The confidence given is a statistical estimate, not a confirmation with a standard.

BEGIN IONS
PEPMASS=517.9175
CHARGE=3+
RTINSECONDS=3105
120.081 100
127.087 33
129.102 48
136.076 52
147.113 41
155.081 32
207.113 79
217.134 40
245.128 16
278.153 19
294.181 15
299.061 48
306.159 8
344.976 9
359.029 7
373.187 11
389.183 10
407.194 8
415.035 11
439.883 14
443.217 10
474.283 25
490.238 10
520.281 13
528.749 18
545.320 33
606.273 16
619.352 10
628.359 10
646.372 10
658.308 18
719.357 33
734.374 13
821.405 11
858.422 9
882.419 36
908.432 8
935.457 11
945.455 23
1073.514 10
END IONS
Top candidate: SFPFQSSLSQHMR
Match probability: 0.99
Lower-ranked matches: none
PTMs: none
Chemical formula: C68H102N20O20S
Error: +0.4 ppm
Bonds covered: 7 of 12
Protein's organism: Mus musculus
Order not shown by the fragments: S1-F2, P3-F4, S7-L8, S9-Q10, M12-R13
Peak identities: 120.081 is immonium F, 207.113 is a2, 306.159 is y2, 373.187 is int(PFQ), 439.883 is y11+++, 443.217 is y3, 528.749 is y9-NH3++, 658.308 is y5, 858.422 is y7, 945.455 is y8, 1073.514 is y9

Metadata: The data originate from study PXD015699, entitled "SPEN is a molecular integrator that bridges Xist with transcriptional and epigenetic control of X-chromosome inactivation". Species sampled: Mus musculus. The sample: material: nuclear extract; extract: GFP-trap immunoprecipitate. Enzyme used for proteolysis: trypsin. The peptide ions were fragmented by HCD; the mass spectrometer was Q Exactive HF-X.